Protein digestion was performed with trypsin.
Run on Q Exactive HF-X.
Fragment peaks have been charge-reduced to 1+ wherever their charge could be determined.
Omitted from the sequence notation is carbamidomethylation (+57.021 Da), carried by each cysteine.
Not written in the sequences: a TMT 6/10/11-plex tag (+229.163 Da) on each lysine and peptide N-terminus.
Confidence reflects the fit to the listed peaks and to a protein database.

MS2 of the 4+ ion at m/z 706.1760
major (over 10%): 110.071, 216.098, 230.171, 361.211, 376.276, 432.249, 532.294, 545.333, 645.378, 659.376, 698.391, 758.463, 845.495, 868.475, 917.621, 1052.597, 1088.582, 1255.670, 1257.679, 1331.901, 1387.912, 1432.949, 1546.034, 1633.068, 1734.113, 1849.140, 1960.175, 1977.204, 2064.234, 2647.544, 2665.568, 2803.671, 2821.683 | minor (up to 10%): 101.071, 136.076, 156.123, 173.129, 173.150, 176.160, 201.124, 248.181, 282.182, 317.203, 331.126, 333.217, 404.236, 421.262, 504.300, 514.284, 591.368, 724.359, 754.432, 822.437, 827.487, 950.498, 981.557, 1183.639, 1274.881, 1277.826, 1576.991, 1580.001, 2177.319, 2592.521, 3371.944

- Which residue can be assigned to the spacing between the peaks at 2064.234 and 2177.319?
  Here the gap is 113.085, a match for leucine or isoleucine (L/I) with its residue mass of 113.084.

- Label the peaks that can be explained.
  y1 +K: 376.276
y4 +PSK: 917.621
y5 +K: 1274.881
y6 +G: 1331.901
y7 +T: 1432.949
y8 +L: 1546.034
y9 +S: 1633.068
y10 +T: 1734.113
y11 +D: 1849.140
y12 +Q: 1977.204
y13 +S: 2064.234
y14 +L: 2177.319
b1 +S: 317.203
b2 +S: 404.236
b3 +Q: 532.294
b4 +L: 645.378
b5 +L: 758.463
b6 +S: 845.495
b8 +QD: 1088.582
y12-NH3: 1960.175
b3-H2O: 514.284
b6-H2O: 827.487
a3: 504.300
parent: 2821.683
int. LS-CO: 173.129
int. LS: 201.124
int. SQ: 216.098
int. SQD: 331.126
imm(Q): 101.071
intact tag: 230.171

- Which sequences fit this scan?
  SSQLLSQDTSLTGKPSKK
Confidence: confident, 99%

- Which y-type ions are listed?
  y1, y4, y5, y6, y7, y8, y9, y10, y11, y12, y13 and y14.

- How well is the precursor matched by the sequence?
  m/z (calc) = 706.1756; error = +0.6 ppm.